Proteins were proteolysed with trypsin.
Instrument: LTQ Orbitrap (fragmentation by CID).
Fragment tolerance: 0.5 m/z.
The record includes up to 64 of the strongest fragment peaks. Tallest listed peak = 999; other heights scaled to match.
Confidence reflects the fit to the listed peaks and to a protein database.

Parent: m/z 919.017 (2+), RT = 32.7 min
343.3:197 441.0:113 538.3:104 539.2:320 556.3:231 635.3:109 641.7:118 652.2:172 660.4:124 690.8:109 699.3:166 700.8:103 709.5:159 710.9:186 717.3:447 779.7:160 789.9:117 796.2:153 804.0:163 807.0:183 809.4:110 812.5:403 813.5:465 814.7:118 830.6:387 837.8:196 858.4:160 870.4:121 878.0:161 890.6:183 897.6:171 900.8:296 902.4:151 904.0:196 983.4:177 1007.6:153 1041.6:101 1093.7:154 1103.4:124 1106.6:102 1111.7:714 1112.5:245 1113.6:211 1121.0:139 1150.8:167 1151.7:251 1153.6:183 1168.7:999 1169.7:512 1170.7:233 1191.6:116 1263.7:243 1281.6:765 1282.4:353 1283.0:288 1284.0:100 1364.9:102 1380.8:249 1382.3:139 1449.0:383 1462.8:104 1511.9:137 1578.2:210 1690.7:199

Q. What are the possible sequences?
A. NVNEVIGPALIGRDELK (confidence 0.99)

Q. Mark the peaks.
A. 1168.7 y11, 1281.6 y12, 1111.7 y10, 1169.7 y11 iso1, 813.5 y7-NH3, 717.3 y6, 812.5 y15++, 830.6 y7, 1449.0 b14, 1282.4 y12 iso1, 539.2 b5-NH3, 1151.7 y11-NH3, 1380.8 y13, 1112.5 y10 iso1, 1263.7 y12-H2O, 556.3 b5, 1690.7 b16, 652.2 b6-NH3, 1150.8 y11-H2O, 699.3 y6-H2O, 709.5 b7-NH3, 1093.7 y10-H2O, 1007.6 b10, 660.4 y5, 641.7 y12++, 538.3 b5-H2O

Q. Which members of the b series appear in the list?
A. b5, b10, b14 and b16.

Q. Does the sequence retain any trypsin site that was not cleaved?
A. 1, on the C-terminal side of R13.

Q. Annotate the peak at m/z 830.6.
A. m/z 830.6 corresponds to y7, i.e. the last 7 residues (IGRDELK), charge 1+.